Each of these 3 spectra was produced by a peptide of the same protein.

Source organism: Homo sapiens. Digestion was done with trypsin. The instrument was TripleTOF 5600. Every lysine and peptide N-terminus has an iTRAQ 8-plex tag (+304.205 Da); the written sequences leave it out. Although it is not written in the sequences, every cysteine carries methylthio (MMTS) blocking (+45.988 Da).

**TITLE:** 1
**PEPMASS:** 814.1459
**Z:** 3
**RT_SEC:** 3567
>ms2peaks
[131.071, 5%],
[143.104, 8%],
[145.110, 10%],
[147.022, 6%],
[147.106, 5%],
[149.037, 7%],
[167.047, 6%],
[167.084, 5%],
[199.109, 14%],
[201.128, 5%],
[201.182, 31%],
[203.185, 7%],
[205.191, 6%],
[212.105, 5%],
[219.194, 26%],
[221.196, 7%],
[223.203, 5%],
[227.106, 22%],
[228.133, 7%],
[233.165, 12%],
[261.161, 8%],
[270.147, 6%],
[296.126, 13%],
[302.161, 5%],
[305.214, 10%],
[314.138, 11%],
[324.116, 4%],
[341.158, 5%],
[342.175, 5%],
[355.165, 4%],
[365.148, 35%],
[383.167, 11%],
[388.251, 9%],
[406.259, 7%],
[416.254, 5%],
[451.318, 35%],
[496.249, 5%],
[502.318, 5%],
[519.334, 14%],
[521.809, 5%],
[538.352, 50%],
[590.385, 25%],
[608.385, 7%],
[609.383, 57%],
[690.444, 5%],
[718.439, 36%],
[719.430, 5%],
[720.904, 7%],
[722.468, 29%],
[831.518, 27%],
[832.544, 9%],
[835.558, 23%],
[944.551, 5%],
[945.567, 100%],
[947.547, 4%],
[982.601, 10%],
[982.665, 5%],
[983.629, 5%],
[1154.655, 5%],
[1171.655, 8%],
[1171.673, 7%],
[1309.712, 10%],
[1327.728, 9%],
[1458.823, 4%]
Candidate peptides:
#1 TLAQLNPESSLFIIASK | 99%
Explained peaks: y1 at 451.318; y2 at 538.352; y3 at 609.383; y4 at 722.468; y5 at 835.558; b1 at 406.259; b2 at 519.334; b3 at 590.385; b4 at 718.439; b5 at 831.518; b6 at 945.567; b8 at 1171.655; b11 at 1458.823; y2-NH3²⁺ at 261.161; b8-NH3 at 1154.655; b10-H2O at 1327.728; a4 at 690.444; int LN at 228.133; intact tag at 305.214

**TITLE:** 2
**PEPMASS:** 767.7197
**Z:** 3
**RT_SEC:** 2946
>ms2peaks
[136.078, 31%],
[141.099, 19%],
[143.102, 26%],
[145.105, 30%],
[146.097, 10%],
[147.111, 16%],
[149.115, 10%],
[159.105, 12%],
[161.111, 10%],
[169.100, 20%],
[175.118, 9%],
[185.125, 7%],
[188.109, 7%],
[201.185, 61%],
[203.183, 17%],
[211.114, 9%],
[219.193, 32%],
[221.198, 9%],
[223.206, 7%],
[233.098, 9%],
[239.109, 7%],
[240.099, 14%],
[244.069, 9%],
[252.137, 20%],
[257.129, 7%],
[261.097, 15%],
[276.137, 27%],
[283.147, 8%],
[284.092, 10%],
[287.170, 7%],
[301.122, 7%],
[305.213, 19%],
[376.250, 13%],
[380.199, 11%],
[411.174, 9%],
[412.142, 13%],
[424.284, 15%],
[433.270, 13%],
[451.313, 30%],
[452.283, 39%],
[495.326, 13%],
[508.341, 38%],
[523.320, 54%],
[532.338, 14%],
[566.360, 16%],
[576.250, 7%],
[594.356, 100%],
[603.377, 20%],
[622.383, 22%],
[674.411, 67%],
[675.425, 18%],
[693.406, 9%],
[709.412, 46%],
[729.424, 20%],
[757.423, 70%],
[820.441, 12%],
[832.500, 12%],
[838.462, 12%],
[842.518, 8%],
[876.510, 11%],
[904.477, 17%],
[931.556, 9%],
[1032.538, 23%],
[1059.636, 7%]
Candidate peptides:
#1 FAAYFQQGDMESNGK | 99%
Explained peaks: y1 at 451.313; y2 at 508.341; y3 at 622.383; y4 at 709.412; y5 at 838.462; b1 at 452.283; b2 at 523.320; b3 at 594.356; b4 at 757.423; b5 at 904.477; b6 at 1032.538; y5-H2O at 820.441; a1 at 424.284; a2 at 495.326; a3 at 566.360; a4 at 729.424; int FQ at 276.137; Y immonium at 136.078; intact tag at 305.213

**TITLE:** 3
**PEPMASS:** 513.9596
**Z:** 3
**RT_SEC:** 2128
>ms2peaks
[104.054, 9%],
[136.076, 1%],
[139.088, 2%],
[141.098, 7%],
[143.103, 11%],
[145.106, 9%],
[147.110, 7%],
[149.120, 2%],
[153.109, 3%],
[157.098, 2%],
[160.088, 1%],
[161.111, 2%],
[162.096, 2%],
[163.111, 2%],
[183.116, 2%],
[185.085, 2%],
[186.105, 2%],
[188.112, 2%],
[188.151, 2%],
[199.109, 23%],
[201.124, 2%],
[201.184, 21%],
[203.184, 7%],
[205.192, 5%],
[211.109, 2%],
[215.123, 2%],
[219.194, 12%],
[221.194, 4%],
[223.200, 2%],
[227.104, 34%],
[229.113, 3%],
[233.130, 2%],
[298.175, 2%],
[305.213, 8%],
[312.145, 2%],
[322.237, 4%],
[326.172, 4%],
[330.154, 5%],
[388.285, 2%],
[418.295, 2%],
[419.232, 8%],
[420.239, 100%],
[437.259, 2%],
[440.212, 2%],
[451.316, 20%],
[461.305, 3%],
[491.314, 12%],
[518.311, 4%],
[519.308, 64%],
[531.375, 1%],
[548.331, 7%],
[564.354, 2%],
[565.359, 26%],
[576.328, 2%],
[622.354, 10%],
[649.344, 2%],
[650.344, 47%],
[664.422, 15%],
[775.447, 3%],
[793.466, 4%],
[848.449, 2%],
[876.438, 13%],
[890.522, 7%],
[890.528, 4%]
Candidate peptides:
#1 DVMPEVNK | 99%
Explained peaks: y1 at 451.316; y2 at 565.359; y3 at 664.422; y4 at 793.466; y5 at 890.522; b1 at 420.239; b2 at 519.308; b3 at 650.344; b5 at 876.438; y2-NH3 at 548.331; y4-H2O at 775.447; a2 at 491.314; a3 at 622.354; a5 at 848.449; int PE-CO at 199.109; int PE at 227.104; int PEV at 326.172; int PEVN at 440.212; M immonium at 104.054; intact tag at 305.213

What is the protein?
Glucose-6-phosphate isomerase (GPI, P06744).

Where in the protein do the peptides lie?
DVMPEVNK (117-124), TLAQLNPESSLFIIASK (195-211), FAAYFQQGDMESNGK (348-362).

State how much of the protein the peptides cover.
They account for 40 of the protein's 558 residues (7%).